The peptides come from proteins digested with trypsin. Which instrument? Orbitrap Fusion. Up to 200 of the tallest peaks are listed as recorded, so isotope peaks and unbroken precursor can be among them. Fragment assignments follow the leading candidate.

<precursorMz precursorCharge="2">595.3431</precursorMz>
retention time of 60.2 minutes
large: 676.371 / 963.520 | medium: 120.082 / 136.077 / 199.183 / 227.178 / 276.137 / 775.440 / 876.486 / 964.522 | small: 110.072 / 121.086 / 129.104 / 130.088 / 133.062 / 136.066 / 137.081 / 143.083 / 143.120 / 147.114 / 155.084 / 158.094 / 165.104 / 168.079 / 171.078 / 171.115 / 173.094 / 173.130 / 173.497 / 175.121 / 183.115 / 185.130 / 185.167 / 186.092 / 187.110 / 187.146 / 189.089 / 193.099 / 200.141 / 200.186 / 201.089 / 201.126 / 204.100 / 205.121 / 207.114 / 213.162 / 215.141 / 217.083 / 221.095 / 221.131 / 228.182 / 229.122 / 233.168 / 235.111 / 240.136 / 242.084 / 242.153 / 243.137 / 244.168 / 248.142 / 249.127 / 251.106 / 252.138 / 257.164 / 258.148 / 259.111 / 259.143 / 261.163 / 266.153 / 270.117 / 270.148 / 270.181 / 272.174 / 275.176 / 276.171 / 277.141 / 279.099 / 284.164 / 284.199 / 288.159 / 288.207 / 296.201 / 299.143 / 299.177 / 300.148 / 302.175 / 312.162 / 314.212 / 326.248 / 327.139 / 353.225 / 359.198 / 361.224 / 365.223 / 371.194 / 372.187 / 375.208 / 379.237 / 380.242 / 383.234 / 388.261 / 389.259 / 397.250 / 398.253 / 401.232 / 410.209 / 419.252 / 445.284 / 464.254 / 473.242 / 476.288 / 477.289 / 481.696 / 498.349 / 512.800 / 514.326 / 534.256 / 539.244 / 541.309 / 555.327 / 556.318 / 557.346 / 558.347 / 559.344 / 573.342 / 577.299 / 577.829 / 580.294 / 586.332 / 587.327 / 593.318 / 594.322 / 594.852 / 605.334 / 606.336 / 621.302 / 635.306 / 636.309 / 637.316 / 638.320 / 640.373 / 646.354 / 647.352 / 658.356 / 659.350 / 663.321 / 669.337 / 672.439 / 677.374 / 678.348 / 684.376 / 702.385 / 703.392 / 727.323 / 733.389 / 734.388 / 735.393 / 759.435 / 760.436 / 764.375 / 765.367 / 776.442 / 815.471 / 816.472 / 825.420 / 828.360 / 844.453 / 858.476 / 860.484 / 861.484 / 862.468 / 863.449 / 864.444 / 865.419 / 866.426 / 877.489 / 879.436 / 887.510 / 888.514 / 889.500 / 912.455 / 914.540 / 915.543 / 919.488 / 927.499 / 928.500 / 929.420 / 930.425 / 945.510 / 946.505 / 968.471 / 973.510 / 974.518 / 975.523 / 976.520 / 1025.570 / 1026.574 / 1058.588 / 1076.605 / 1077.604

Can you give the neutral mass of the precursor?
1188.672 Da, where the mass equals 2 times (m/z − 1.00728).

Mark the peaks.
175.121 is y1 +R, 276.171 is y2 +T, 389.259 is y3 +I, 476.288 is y4 +S, 605.334 is y5 +E, 676.371 is y6 +A, 775.440 is y7 +V, 876.486 is y8 +T, 963.520 is y9 +S, 1076.605 is y10 +L, 227.178 is b2 +IL, 314.212 is b3 +S, 514.326 is b5 +TV, 914.540 is b9, 158.094 is y1-NH3, 259.143 is y2-NH3, 587.327 is y5-H2O, 658.356 is y6-H2O, 659.350 is y6-NH3, 858.476 is y8-H2O, 945.510 is y9-H2O, 1058.588 is y10-H2O, 296.201 is b3-H2O, 397.250 is b4-H2O, 199.183 is a2, 143.120 is VA-CO internal, 171.078 is ST-H2O internal, 171.115 is VA internal, 173.094 is AE-CO internal, 173.130 is LS-CO internal, 183.115 is LS-H2O internal, 187.146 is IT-CO internal, 189.089 is ST internal, 201.089 is AE internal, 201.126 is LS internal, 215.141 is IT internal, 217.083 is ES internal, 270.148 is STV-H2O internal, 284.164 is LST-H2O internal, 288.159 is STV internal, 302.175 is LST internal, 359.198 is STVA internal, 200.186 is a2 M+1, 228.182 is b2 M+1, 398.253 is b4-H2O M+1, 477.289 is y4 M+1, 606.336 is y5 M+1, 677.374 is y6 M+1, 776.442 is y7 M+1, 877.489 is y8 M+1, 915.543 is b9 M+1, 946.505 is y9-H2O M+1, 964.522 is y9 M+1, 1077.604 is y10 M+1

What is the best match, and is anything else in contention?
  ILSTVAESITR - high, 99%
Another precursor seems to contribute: FQVLEQGLQK (2+, m/z 595.33): 147.114 is y1, 275.176 is y2, 276.137 is b2, 375.208 is b3, 388.261 is y3, 445.284 is y4, 573.342 is y5, 702.385 is y6, 815.471 is y7